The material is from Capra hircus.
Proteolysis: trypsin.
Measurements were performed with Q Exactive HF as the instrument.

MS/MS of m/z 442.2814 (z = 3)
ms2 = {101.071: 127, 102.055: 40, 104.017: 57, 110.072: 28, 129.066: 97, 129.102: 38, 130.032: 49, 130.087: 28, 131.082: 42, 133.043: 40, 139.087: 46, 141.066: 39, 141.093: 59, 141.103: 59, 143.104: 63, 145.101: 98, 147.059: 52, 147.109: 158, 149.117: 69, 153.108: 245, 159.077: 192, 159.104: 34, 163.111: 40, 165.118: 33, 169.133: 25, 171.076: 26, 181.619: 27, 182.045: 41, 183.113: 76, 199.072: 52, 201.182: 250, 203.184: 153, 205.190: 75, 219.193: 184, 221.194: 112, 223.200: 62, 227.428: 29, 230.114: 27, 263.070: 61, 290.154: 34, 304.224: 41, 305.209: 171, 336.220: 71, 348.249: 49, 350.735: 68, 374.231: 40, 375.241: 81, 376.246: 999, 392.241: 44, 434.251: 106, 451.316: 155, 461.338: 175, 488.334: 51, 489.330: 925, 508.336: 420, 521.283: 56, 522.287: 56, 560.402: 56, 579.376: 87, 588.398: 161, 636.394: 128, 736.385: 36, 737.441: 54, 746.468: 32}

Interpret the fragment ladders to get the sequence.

Precursor: m/z 442.2814; charge: 3+; neutral mass: 1323.822 Da.

y ladder, read from the C-terminal end, beginning with water plus a proton (19.018):
y1 451.316: +432.298 = K(+304.21)
y2 508.336: +57.020 = G
y3 579.376: +71.040 = A
y4 636.394: +57.018 = G
y5 737.441: +101.047 = T
What remains between the final y ion and the whole peptide (MH+)? 587.39 = an open gap

b series, read from the N-terminus, starting from a proton (1.007):
b1 376.246: +375.239 = A with the terminal +304.21
b2 489.330: +113.084 = L/I
b3 588.398: +99.068 = V
b5 746.468: +158.070 = possibly A + S, or G + T (order not shown)
Final b -> MH+ less water: 560.35 = possibly K(+304.21) + Q (order not shown)

The assignment is (itraq8)-ALVTGAGK(itraq8), and calculation gives its mass as 1323.834 Da. These steps cannot tell L from I.

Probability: 0.99
Assignments:
376.246  b1
489.330  b2
508.336  y2
159.077  internal-TG
461.338  a2
305.209  tag ion
588.398  b3
451.316  y1
636.394  y4
101.071  internal-GA-CO
129.066  internal-GA
579.376  y3
560.402  a3
737.441  y5
348.249  a1
131.082  internal-TG-CO
141.066  internal-TG-H2O
746.468  b5
230.114  internal-TGA